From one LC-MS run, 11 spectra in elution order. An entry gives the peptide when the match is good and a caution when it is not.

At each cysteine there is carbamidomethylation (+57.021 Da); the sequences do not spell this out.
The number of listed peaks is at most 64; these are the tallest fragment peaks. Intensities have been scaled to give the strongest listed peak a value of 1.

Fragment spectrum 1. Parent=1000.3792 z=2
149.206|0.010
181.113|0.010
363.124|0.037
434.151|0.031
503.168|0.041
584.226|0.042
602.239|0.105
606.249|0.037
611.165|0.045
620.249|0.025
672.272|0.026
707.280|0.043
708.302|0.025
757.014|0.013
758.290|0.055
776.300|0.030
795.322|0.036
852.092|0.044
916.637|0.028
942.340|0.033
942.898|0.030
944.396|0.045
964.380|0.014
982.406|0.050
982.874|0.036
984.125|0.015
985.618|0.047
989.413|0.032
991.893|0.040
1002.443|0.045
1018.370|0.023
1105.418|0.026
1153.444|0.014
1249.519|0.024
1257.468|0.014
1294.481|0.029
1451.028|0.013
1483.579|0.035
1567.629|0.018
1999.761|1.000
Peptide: DSGSSSVSSTSSSSSSS[+79.9663]PGDK, 0.45; or DSGSSSVSSTSSSSSS[+79.9663]SPGDK, 0.15; or DSGSSSVSSTSSSSS[+79.9663]SSPGDK, 0.10; or DSGSSSVSSTSSS[+79.9663]SSSSPGDK, 0.05
Measured neutral mass: 1998.744 Da
Fragment annotation, assuming the first:
149.206|0.010 ?
181.113|0.010 ?
363.124|0.037 ?
434.151|0.031 b5
503.168|0.041 b6-H2O
584.226|0.042 ?
602.239|0.105 b7-H2O
606.249|0.037 ?
611.165|0.045 ?
620.249|0.025 b7
672.272|0.026 ?
707.280|0.043 b8
708.302|0.025 ?
757.014|0.013 ?
758.290|0.055 ?
776.300|0.030 b9-H2O
795.322|0.036 ?
852.092|0.044 ?
916.637|0.028 ?
942.340|0.033 ?
942.898|0.030 ?
944.396|0.045 ?
964.380|0.014 b11-H2O
982.406|0.050 b11
982.874|0.036 ?
984.125|0.015 ?
985.618|0.047 ?
989.413|0.032 ?
991.893|0.040 ?
1002.443|0.045 ?
1018.370|0.023 y10
1105.418|0.026 y11
1153.444|0.014 ?
1249.519|0.024 ?
1257.468|0.014 ?
1294.481|0.029 ?
1451.028|0.013 ?
1483.579|0.035 ?
1567.629|0.018 ?
1999.761|1.000 prec

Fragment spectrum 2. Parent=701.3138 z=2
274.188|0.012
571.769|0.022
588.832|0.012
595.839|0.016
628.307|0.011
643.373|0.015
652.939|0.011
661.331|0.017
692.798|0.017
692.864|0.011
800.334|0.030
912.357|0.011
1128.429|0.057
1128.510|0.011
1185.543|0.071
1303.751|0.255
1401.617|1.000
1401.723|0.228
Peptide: TDAASRPY[+79.9663]ADVR, 0.90
Chemical formula: C55H89N18O23P; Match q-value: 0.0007; Taxon: Homo sapiens; Measured neutral mass: 1400.613 Da; Order taken from the database: T1-D2, A3-R6, P7-D10, V11-R12
Fragment annotation:
274.188|0.012 y2
571.769|0.022 ?
588.832|0.012 ?
595.839|0.016 ?
628.307|0.011 ?
643.373|0.015 ?
652.939|0.011 ?
661.331|0.017 ?
692.798|0.017 prec-NH3 2+
692.864|0.011 ?
800.334|0.030 y6
912.357|0.011 ?
1128.429|0.057 b10
1128.510|0.011 ?
1185.543|0.071 y10
1303.751|0.255 ?
1401.617|1.000 prec
1401.723|0.228 ?

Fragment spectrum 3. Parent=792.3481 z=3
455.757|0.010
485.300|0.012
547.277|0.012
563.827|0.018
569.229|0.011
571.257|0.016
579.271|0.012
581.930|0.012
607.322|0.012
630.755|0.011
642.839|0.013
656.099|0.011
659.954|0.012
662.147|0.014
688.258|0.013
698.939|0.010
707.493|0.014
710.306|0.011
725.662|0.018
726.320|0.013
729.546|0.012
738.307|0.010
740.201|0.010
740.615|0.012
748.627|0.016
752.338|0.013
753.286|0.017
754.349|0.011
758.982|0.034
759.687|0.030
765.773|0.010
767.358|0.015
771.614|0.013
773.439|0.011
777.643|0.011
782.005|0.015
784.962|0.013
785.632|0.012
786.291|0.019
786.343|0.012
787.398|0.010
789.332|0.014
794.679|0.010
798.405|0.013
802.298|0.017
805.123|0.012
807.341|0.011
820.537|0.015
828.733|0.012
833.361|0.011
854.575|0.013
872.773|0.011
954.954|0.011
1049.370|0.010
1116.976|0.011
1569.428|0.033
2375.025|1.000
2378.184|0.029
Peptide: DSHEQLNNTSSSS[+79.9663]PQHLSAQK, 0.25; or DSHEQLNNTSSSSPQHLS[+79.9663]AQK, 0.15; or DSHEQLNNTSSS[+79.9663]SPQHLSAQK, 0.05; or DSHEQLNNTSS[+79.9663]SSPQHLSAQK, 0.05
Measured neutral mass: 2374.022 Da
Fragment annotation, assuming the first:
455.757|0.010 ?
485.300|0.012 ?
547.277|0.012 ?
563.827|0.018 ?
569.229|0.011 ?
571.257|0.016 ?
579.271|0.012 ?
581.930|0.012 ?
607.322|0.012 ?
630.755|0.011 ?
642.839|0.013 ?
656.099|0.011 ?
659.954|0.012 ?
662.147|0.014 ?
688.258|0.013 ?
698.939|0.010 ?
707.493|0.014 ?
710.306|0.011 b6
725.662|0.018 ?
726.320|0.013 ?
729.546|0.012 ?
738.307|0.010 ?
740.201|0.010 ?
740.615|0.012 ?
748.627|0.016 ?
752.338|0.013 ?
753.286|0.017 ?
754.349|0.011 ?
758.982|0.034 ?
759.687|0.030 prec-H3PO4 3+
765.773|0.010 ?
767.358|0.015 ?
771.614|0.013 ?
773.439|0.011 ?
777.643|0.011 ?
782.005|0.015 ?
784.962|0.013 ?
785.632|0.012 ?
786.291|0.019 ?
786.343|0.012 prec-H2O 3+
787.398|0.010 ?
789.332|0.014 ?
794.679|0.010 ?
798.405|0.013 ?
802.298|0.017 ?
805.123|0.012 ?
807.341|0.011 b7-NH3
820.537|0.015 ?
828.733|0.012 ?
833.361|0.011 y15 2+
854.575|0.013 ?
872.773|0.011 ?
954.954|0.011 ?
1049.370|0.010 ?
1116.976|0.011 ?
1569.428|0.033 ?
2375.025|1.000 prec
2378.184|0.029 ?

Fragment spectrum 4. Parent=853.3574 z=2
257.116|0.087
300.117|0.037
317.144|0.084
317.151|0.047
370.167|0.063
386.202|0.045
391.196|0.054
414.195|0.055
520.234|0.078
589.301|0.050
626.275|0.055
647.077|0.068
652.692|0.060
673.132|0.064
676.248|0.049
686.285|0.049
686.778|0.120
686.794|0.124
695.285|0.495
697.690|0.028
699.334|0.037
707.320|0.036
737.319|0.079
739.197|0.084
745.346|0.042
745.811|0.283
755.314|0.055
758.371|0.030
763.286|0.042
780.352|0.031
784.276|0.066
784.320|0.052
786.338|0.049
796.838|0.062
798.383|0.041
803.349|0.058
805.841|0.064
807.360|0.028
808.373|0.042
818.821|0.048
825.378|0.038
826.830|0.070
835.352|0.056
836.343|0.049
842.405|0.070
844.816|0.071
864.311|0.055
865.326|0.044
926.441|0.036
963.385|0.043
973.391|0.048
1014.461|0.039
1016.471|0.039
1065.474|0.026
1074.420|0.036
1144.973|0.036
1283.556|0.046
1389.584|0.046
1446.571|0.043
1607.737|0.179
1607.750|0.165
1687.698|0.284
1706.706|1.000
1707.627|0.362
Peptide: SQTPNNTVTY[+79.9663]ESER, 0.65; or SQTPNNTVT[+79.9663]YESER, 0.30
Taxon: Homo sapiens; Measured neutral mass: 1704.700 Da
Fragment annotation, assuming the first:
257.116|0.087 ?
300.117|0.037 b3-NH3
317.144|0.084 b3
317.151|0.047 ?
370.167|0.063 ?
386.202|0.045 a4
391.196|0.054 y3
414.195|0.055 b4
520.234|0.078 y4
589.301|0.050 ?
626.275|0.055 ?
647.077|0.068 ?
652.692|0.060 ?
673.132|0.064 ?
676.248|0.049 ?
686.285|0.049 y11-H2O 2+
686.778|0.120 y11-NH3 2+
686.794|0.124 ?
695.285|0.495 y11 2+
697.690|0.028 ?
699.334|0.037 ?
707.320|0.036 ?
737.319|0.079 ?
739.197|0.084 ?
745.346|0.042 ?
745.811|0.283 y12 2+
755.314|0.055 ?
758.371|0.030 ?
763.286|0.042 ?
780.352|0.031 ?
784.276|0.066 ?
784.320|0.052 ?
786.338|0.049 ?
796.838|0.062 ?
798.383|0.041 ?
803.349|0.058 ?
805.841|0.064 ?
807.360|0.028 ?
808.373|0.042 ?
818.821|0.048 ?
825.378|0.038 b8-NH3
826.830|0.070 ?
835.352|0.056 ?
836.343|0.049 ?
842.405|0.070 b8
844.816|0.071 ?
864.311|0.055 y6
865.326|0.044 ?
926.441|0.036 ?
963.385|0.043 y7
973.391|0.048 ?
1014.461|0.039 ?
1016.471|0.039 ?
1065.474|0.026 ?
1074.420|0.036 ?
1144.973|0.036 ?
1283.556|0.046 ?
1389.584|0.046 y11
1446.571|0.043 ?
1607.737|0.179 ?
1607.750|0.165 ?
1687.698|0.284 ?
1706.706|1.000 ?
1707.627|0.362 ?

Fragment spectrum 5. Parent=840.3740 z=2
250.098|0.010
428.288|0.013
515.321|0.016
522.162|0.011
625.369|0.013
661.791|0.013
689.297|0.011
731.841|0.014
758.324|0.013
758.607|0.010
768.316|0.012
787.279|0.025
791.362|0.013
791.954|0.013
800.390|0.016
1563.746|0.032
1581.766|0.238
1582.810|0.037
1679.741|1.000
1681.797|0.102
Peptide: [-17.0265]-QKS[+79.9663]DHGAYSQSPAIK, 0.85
Chemical formula: C69H107N20O27P; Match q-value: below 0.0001; Taxon: Homo sapiens; Measured neutral mass: 1678.733 Da; Order taken from the database: Q1-D4, H5-A7, Y8-Q10, P12-K15
Fragment annotation:
250.098|0.010 ?
428.288|0.013 y4
515.321|0.016 y5
522.162|0.011 b4
625.369|0.013 y6-H2O
661.791|0.013 b13-H3PO4 2+
689.297|0.011 b7-H3PO4
731.841|0.014 ?
758.324|0.013 b14-H2O 2+
758.607|0.010 ?
768.316|0.012 ?
787.279|0.025 b7
791.362|0.013 ?
791.954|0.013 ?
800.390|0.016 ?
1563.746|0.032 ?
1581.766|0.238 ?
1582.810|0.037 ?
1679.741|1.000 prec
1681.797|0.102 ?

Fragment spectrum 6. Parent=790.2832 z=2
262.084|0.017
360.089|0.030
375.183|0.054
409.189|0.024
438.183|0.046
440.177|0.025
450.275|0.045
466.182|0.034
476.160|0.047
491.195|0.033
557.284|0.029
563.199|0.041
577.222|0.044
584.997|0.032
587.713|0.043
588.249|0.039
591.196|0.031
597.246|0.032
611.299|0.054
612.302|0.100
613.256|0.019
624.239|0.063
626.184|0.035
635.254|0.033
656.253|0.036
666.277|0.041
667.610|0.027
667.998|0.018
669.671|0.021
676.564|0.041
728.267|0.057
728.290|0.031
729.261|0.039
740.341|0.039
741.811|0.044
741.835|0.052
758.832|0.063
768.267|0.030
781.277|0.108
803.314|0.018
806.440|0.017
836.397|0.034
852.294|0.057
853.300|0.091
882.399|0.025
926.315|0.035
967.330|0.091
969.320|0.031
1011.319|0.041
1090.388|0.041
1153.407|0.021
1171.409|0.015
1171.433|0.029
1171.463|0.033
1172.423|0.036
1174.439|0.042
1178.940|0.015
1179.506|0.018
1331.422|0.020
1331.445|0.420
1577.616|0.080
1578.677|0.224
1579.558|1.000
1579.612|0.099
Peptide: FTCGFDGCGSTY[+79.9663]K, 0.98
Chemical formula: C64H91N16O25PS2; Taxon: Homo sapiens; Measured neutral mass: 1578.552 Da; Order taken from the database: F1-T2, G7-C8, G9-S10, T11-K13
Fragment annotation:
262.084|0.017 ?
360.089|0.030 ?
375.183|0.054 ?
409.189|0.024 ?
438.183|0.046 a4
440.177|0.025 ?
450.275|0.045 ?
466.182|0.034 b4
476.160|0.047 ?
491.195|0.033 y3
557.284|0.029 ?
563.199|0.041 ?
577.222|0.044 ?
584.997|0.032 ?
587.713|0.043 ?
588.249|0.039 ?
591.196|0.031 ?
597.246|0.032 ?
611.299|0.054 ?
612.302|0.100 ?
613.256|0.019 b5
624.239|0.063 ?
626.184|0.035 ?
635.254|0.033 y5
656.253|0.036 ?
666.277|0.041 ?
667.610|0.027 ?
667.998|0.018 ?
669.671|0.021 ?
676.564|0.041 ?
728.267|0.057 b6
728.290|0.031 ?
729.261|0.039 ?
740.341|0.039 ?
741.811|0.044 ?
741.835|0.052 ?
758.832|0.063 ?
768.267|0.030 ?
781.277|0.108 prec-H2O 2+
803.314|0.018 ?
806.440|0.017 ?
836.397|0.034 ?
852.294|0.057 y7
853.300|0.091 ?
882.399|0.025 ?
926.315|0.035 ?
967.330|0.091 y8
969.320|0.031 ?
1011.319|0.041 ?
1090.388|0.041 ?
1153.407|0.021 y10-H2O
1171.409|0.015 y10
1171.433|0.029 ?
1171.463|0.033 ?
1172.423|0.036 b11-H2O
1174.439|0.042 ?
1178.940|0.015 ?
1179.506|0.018 ?
1331.422|0.020 ?
1331.445|0.420 y11
1577.616|0.080 ?
1578.677|0.224 ?
1579.558|1.000 ?
1579.612|0.099 ?

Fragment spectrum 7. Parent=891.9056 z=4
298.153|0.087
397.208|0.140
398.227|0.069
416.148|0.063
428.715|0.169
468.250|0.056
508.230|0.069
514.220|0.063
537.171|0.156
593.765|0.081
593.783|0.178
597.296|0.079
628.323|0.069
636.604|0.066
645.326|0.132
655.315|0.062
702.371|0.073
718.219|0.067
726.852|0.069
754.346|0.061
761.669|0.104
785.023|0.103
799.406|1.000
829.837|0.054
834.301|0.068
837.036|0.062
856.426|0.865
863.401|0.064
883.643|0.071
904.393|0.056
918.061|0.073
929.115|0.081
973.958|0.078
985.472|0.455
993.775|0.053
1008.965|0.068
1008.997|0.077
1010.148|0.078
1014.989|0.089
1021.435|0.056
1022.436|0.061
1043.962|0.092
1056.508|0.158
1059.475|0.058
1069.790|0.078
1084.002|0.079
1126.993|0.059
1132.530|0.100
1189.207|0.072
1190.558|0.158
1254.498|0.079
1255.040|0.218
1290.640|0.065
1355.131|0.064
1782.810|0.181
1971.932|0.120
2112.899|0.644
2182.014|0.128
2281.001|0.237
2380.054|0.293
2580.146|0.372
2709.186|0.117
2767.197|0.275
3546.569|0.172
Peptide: SS[+79.9663]PGQPEAGPEGAQERPSQAAPAVEAEGPGSSQAPR, 0.80; or S[+79.9663]SPGQPEAGPEGAQERPSQAAPAVEAEGPGSSQAPR, 0.10
Taxon: Homo sapiens; Measured neutral mass: 3563.593 Da
Fragment annotation, assuming the first:
298.153|0.087 ?
397.208|0.140 int(PAVE)
398.227|0.069 ?
416.148|0.063 ?
428.715|0.169 y9 2+
468.250|0.056 ?
508.230|0.069 ?
514.220|0.063 ?
537.171|0.156 b5
593.765|0.081 ?
593.783|0.178 ?
597.296|0.079 ?
628.323|0.069 ?
636.604|0.066 ?
645.326|0.132 y6
655.315|0.062 ?
702.371|0.073 ?
718.219|0.067 ?
726.852|0.069 y15 2+
754.346|0.061 ?
761.669|0.104 ?
785.023|0.103 ?
799.406|1.000 y8
829.837|0.054 b16 2+
834.301|0.068 b8
837.036|0.062 ?
856.426|0.865 y9
863.401|0.064 ?
883.643|0.071 ?
904.393|0.056 ?
918.061|0.073 ?
929.115|0.081 ?
973.958|0.078 ?
985.472|0.455 y10
993.775|0.053 ?
1008.965|0.068 ?
1008.997|0.077 ?
1010.148|0.078 y31 3+
1014.989|0.089 ?
1021.435|0.056 b20 2+
1022.436|0.061 ?
1043.962|0.092 ?
1056.508|0.158 y11
1059.475|0.058 ?
1069.790|0.078 ?
1084.002|0.079 ?
1126.993|0.059 ?
1132.530|0.100 ?
1189.207|0.072 ?
1190.558|0.158 ?
1254.498|0.079 ?
1255.040|0.218 b25 2+
1290.640|0.065 ?
1355.131|0.064 ?
1782.810|0.181 prec 2+
1971.932|0.120 ?
2112.899|0.644 b21
2182.014|0.128 ?
2281.001|0.237 b23
2380.054|0.293 b24
2580.146|0.372 b26
2709.186|0.117 b27
2767.197|0.275 ?
3546.569|0.172 ?

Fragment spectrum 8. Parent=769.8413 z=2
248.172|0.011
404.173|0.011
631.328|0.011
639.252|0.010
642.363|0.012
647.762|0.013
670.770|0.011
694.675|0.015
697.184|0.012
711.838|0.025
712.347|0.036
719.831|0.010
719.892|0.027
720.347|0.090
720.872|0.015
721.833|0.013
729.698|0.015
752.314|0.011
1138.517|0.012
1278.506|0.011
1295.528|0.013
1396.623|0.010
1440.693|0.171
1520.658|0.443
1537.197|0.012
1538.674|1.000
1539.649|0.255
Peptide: EENS[+79.9663]RDLEELPK, 0.60
Measured neutral mass: 1537.668 Da
Fragment annotation:
248.172|0.011 ?
404.173|0.011 ?
631.328|0.011 ?
639.252|0.010 b10-H2O 2+
642.363|0.012 ?
647.762|0.013 ?
670.770|0.011 ?
694.675|0.015 ?
697.184|0.012 ?
711.838|0.025 ?
712.347|0.036 ?
719.831|0.010 ?
719.892|0.027 ?
720.347|0.090 ?
720.872|0.015 ?
721.833|0.013 ?
729.698|0.015 ?
752.314|0.011 ?
1138.517|0.012 ?
1278.506|0.011 b10-NH3
1295.528|0.013 b10
1396.623|0.010 ?
1440.693|0.171 ?
1520.658|0.443 ?
1537.197|0.012 ?
1538.674|1.000 prec
1539.649|0.255 ?

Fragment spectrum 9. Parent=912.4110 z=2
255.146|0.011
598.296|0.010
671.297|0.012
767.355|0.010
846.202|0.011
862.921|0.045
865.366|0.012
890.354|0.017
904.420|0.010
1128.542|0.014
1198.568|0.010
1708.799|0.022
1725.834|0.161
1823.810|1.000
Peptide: DSGRLS[+79.9663]PDLSVCGQPR, 0.40; or DS[+79.9663]GRLSPDLSVCGQPR, 0.15
Measured neutral mass: 1822.807 Da
Fragment annotation, assuming the first:
255.146|0.011 y2-NH3
598.296|0.010 b6-H3PO4
671.297|0.012 ?
767.355|0.010 ?
846.202|0.011 ?
862.921|0.045 ?
865.366|0.012 ?
890.354|0.017 b8-H2O
904.420|0.010 ?
1128.542|0.014 y10
1198.568|0.010 ?
1708.799|0.022 y15
1725.834|0.161 ?
1823.810|1.000 prec

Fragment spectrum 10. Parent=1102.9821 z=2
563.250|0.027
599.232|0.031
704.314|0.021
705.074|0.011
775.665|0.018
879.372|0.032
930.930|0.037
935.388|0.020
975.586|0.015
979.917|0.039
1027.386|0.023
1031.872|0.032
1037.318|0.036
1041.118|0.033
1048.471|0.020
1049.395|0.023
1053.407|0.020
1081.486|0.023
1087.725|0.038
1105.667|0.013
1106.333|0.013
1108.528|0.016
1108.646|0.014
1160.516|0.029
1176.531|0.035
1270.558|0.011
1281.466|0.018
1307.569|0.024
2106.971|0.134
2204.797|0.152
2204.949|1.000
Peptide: APEEGDAEVMQLGSSS[+79.9663]PPPAR, 0.85
Chemical formula: C88H142N25O37PS; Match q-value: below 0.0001; Taxon: Homo sapiens; Measured neutral mass: 2203.950 Da; Order taken from the database: A1-D6, A7-V9, G13-S15, S16-R21
Fragment annotation:
563.250|0.027 ?
599.232|0.031 b6
704.314|0.021 y6
705.074|0.011 ?
775.665|0.018 ?
879.372|0.032 ?
930.930|0.037 ?
935.388|0.020 y9
975.586|0.015 ?
979.917|0.039 ?
1027.386|0.023 ?
1031.872|0.032 ?
1037.318|0.036 ?
1041.118|0.033 ?
1048.471|0.020 y10
1049.395|0.023 ?
1053.407|0.020 ?
1081.486|0.023 ?
1087.725|0.038 ?
1105.667|0.013 ?
1106.333|0.013 ?
1108.528|0.016 ?
1108.646|0.014 ?
1160.516|0.029 ?
1176.531|0.035 y11
1270.558|0.011 b12
1281.466|0.018 ?
1307.569|0.024 y12
2106.971|0.134 ?
2204.797|0.152 ?
2204.949|1.000 ?

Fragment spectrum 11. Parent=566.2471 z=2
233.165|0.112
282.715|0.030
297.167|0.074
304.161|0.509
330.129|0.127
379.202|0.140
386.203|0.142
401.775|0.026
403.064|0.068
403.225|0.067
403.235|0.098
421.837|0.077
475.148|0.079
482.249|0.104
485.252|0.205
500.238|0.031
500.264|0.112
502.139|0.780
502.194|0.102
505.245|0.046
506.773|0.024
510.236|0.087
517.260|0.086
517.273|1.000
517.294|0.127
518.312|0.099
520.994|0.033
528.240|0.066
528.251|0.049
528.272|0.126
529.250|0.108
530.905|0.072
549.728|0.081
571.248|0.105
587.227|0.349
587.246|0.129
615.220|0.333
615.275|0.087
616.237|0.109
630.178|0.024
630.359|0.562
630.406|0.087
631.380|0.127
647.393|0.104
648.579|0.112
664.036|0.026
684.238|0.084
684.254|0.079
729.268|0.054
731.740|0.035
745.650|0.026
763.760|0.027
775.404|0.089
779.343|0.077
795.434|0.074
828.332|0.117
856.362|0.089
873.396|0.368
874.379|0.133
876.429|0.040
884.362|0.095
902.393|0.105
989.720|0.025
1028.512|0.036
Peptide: [-17.0265]-QFY[+79.9663]INVER, 0.99
Chemical formula: C49H71N12O17P; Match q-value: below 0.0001; Measured neutral mass: 1130.480 Da; Order taken from the database: Q1-F2, E7-R8
Fragment annotation:
233.165|0.112 ?
282.715|0.030 ?
297.167|0.074 ?
304.161|0.509 y2
330.129|0.127 ?
379.202|0.140 ?
386.203|0.142 y3-NH3
401.775|0.026 ?
403.064|0.068 ?
403.225|0.067 ?
403.235|0.098 y3
421.837|0.077 ?
475.148|0.079 ?
482.249|0.104 ?
485.252|0.205 ?
500.238|0.031 y4-NH3
500.264|0.112 ?
502.139|0.780 b3
502.194|0.102 ?
505.245|0.046 ?
506.773|0.024 ?
510.236|0.087 ?
517.260|0.086 prec-H3PO4 2+
517.273|1.000 y4
517.294|0.127 ?
518.312|0.099 ?
520.994|0.033 ?
528.240|0.066 ?
528.251|0.049 ?
528.272|0.126 ?
529.250|0.108 ?
530.905|0.072 ?
549.728|0.081 ?
571.248|0.105 ?
587.227|0.349 a4
587.246|0.129 ?
615.220|0.333 b4
615.275|0.087 ?
616.237|0.109 ?
630.178|0.024 ?
630.359|0.562 y5
630.406|0.087 ?
631.380|0.127 ?
647.393|0.104 ?
648.579|0.112 ?
664.036|0.026 ?
684.238|0.084 ?
684.254|0.079 ?
729.268|0.054 b5
731.740|0.035 ?
745.650|0.026 ?
763.760|0.027 ?
775.404|0.089 ?
779.343|0.077 ?
795.434|0.074 ?
828.332|0.117 b6
856.362|0.089 y6-NH3
873.396|0.368 y6
874.379|0.133 ?
876.429|0.040 ?
884.362|0.095 ?
902.393|0.105 ?
989.720|0.025 ?
1028.512|0.036 ?

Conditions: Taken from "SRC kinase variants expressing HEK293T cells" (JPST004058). Sample origin: Homo sapiens. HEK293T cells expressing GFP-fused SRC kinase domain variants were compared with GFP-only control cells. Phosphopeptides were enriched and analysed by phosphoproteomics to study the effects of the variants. The sample: strain: HEK293T; material: cell lysate; extract: TiO2 phosphopeptide enrichment. Peptides were produced with trypsin as the protease.